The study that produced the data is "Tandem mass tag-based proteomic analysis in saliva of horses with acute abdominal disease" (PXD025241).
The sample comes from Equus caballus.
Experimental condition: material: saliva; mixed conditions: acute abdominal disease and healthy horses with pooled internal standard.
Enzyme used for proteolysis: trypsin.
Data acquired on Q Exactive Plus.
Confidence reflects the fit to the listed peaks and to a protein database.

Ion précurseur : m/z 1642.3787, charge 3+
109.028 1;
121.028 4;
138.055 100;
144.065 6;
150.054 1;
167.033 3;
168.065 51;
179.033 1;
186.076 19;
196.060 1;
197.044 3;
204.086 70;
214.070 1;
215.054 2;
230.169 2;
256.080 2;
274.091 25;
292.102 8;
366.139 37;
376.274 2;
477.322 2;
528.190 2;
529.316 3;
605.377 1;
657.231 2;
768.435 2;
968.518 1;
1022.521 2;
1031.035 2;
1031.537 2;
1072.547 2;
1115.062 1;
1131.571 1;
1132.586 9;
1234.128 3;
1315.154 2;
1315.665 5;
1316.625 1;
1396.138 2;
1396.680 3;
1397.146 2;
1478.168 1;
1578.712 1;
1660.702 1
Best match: [TMT6plex]-ALDNSSLYAEYQTK[TMT6plex], glycosylated (about 2864 Da of glycan, composition uncertain) (0.90)
Ion assignments: 138.055 ox HexNAc fragment | 144.065 ox HexNAc fragment | 168.065 ox HexNAc-2H2O | 186.076 ox HexNAc-H2O | 204.086 ox HexNAc | 230.169 cleaved tag | 366.139 ox HexHexNAc | 376.274 y1 | 477.322 y2 | 528.190 ox Hex2HexNAc | 529.316 b3 | 605.377 y3 | 768.435 y4 | 968.518 y6 | 1031.035 Y0²⁺ | 1031.537 Y0²⁺ 13C | 1131.571 y7 | 1132.586 Y1²⁺ | 1234.128 Y2²⁺ | 1315.154 Y3²⁺ | 1315.665 Y3²⁺ 13C